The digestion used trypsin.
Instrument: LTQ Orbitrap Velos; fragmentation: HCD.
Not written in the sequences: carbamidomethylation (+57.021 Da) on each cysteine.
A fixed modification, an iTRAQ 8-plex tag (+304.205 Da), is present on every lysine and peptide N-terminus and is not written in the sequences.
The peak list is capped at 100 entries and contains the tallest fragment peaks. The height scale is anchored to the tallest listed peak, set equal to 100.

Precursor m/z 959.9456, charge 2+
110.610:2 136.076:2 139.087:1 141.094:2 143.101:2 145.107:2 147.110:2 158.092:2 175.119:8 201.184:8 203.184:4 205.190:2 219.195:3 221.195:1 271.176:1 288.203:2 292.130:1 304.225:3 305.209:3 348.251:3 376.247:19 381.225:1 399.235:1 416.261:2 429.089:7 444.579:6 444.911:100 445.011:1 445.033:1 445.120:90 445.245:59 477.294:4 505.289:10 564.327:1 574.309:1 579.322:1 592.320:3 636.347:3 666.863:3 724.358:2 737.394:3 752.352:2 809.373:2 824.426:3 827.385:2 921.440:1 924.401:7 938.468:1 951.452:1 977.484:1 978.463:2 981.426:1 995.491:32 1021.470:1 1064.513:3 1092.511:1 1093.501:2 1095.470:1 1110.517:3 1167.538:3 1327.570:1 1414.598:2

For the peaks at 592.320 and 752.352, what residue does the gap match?
Here the gap is 160.032, a match for cysteine (C) with carbamidomethylation with its residue mass of 160.031.

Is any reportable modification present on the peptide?
Yes. To report: deamidation on N6.

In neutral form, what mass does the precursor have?
In daltons, 1917.877, from (m/z − 1.00728) × 2.

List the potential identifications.
AESCGN(deam)GNSTGYQIR (0.99)

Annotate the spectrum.
136.076: imm(Y) | 158.092: y1-NH3 | 175.119: y1 | 271.176: y2-NH3 | 288.203: y2 | 305.209: whole tag | 348.251: a1 | 376.247: b1 | 399.235: y3-NH3 | 416.261: y3 | 477.294: a2 | 505.289: b2 | 564.327: a3 | 574.309: b3-H2O | 579.322: y4 | 592.320: b3 | 636.347: y5 | 724.358: a4 | 737.394: y6 | 752.352: b4 | 809.373: b5 | 824.426: y7 | 921.440: y8-NH3 | 924.401: b6 | 938.468: y8 | 977.484: y9-H2O | 978.463: y9-NH3 | 981.426: b7 | 995.491: y9 | 1092.511: y10-H2O | 1093.501: y10-H2O+i | 1095.470: b8 | 1110.517: y10 | 1167.538: y11 | 1327.570: y12 | 1414.598: y13

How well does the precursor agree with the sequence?
Error in ppm: -1.4 (calculated m/z 959.9470).

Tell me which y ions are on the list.
y1, y2, y3, y4, y5, y6, y7, y8, y9, y10, y11, y12 and y13.

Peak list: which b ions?
b1, b2, b3, b4, b5, b6, b7 and b8.

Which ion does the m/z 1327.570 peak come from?
mz=1327.570; ion=y12; description=the last 12 residues (CGNGNSTGYQIR), charge 1+